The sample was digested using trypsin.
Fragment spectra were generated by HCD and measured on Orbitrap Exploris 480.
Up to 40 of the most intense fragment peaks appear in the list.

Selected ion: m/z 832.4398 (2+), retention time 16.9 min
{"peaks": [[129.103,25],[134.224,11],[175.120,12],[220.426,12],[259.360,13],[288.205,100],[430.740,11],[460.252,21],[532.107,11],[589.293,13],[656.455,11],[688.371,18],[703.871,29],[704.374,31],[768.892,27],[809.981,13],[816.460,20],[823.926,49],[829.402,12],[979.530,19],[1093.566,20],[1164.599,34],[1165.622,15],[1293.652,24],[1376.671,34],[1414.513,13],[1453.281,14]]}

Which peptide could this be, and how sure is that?
KELEANYKVEGDLR
Match confidence: 99%

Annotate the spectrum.
175.120 [y1]; 288.205 [y2]; 460.252 [y4]; 589.293 [y5]; 688.371 [y6]; 703.871 [y12++]; 704.374 [y12++ isotope]; 816.460 [y7]; 823.926 [p-NH3++]; 979.530 [y8]; 1093.566 [y9]; 1164.599 [y10]; 1293.652 [y11]; 1376.671 [b12]